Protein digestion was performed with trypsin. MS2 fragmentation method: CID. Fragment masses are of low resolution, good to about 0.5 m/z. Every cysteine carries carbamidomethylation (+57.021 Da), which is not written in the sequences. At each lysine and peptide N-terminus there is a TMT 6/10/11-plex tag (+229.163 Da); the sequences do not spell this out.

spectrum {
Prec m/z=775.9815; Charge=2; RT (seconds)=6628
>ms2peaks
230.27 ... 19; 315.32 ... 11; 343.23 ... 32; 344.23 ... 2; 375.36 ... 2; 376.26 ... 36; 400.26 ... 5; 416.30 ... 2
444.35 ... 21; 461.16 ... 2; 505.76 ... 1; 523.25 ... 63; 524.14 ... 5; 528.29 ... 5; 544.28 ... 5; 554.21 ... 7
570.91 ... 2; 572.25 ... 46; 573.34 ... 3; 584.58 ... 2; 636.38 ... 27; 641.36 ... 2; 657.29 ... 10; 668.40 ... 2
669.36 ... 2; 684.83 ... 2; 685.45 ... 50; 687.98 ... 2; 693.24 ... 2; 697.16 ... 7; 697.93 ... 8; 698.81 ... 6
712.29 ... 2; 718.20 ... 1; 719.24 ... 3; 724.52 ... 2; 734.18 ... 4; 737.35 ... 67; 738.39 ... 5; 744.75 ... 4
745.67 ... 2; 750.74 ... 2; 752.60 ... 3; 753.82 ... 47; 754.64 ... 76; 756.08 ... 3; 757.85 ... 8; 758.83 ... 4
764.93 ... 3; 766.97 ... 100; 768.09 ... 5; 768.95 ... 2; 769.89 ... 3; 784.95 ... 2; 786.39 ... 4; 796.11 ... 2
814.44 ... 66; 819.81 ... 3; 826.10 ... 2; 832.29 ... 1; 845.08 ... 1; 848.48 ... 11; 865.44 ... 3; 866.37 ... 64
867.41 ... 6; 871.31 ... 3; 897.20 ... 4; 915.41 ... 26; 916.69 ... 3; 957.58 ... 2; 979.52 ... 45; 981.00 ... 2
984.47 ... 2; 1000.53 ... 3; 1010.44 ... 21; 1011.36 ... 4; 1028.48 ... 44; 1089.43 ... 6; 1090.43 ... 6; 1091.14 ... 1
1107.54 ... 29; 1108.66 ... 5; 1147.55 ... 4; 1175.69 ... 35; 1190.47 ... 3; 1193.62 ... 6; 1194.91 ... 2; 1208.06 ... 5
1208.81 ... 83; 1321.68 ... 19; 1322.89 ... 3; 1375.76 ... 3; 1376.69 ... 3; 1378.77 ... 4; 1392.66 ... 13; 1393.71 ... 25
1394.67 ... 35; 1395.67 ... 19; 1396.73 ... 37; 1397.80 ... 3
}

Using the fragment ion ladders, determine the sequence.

The precursor ion at m/z 775.9815 carries charge 2+, so its neutral mass is 1549.948 Da.

y series, C-terminal end first, starting from the mass of water plus a proton (19.018):
y1 376.26: +357.24 = K(+229.16)
y2 523.25: +146.99 = F
y3 636.38: +113.13 = L/I
y4 737.35: +100.97 = T
y5 866.37: +129.02 = E
y6 979.52: +113.15 = L/I
y7 1107.54: +128.02 = Q
y8 1208.81: +101.27 = T
From the final y ion to the whole peptide (MH+): 342.15 = L/I with the terminal +229.16

In the b series, reading runs from the N-terminus and begins at a proton (1.007):
b1 343.23: +342.22 = L/I with the terminal +229.16
b2 444.35: +101.12 = T
b3 572.25: +127.90 = Q
b4 685.45: +113.20 = L/I
b5 814.44: +128.99 = E
b6 915.41: +100.97 = T
b7 1028.48: +113.07 = L/I
b8 1175.69: +147.21 = F
Taking water and the last b ion from MH+ leaves 357.26 = K(+229.16)

Calculated mass 1549.949 Da; matched peptide LTQIETLFK. These steps cannot tell L from I.

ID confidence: 99%
Peak annotations: 376.26 (y1) | 523.25 (y2) | 636.38 (y3) | 737.35 (y4) | 866.37 (y5) | 979.52 (y6) | 1107.54 (y7) | 1208.81 (y8) | 343.23 (b1) | 444.35 (b2) | 572.25 (b3) | 685.45 (b4) | 814.44 (b5) | 915.41 (b6) | 1028.48 (b7) | 1175.69 (b8) | 848.48 (y5-H2O) | 1010.44 (b7-H2O) | 315.32 (a1) | 416.30 (a2) | 544.28 (a3) | 657.29 (a4) | 786.39 (a5) | 1000.53 (a7) | 766.97 (precursor-H2O 2+) | 524.14 (y2 M+1) | 573.34 (b3 M+1) | 738.39 (y4 M+1) | 867.41 (y5 M+1) | 1011.36 (b7-H2O M+1) | 1108.66 (y7 M+1)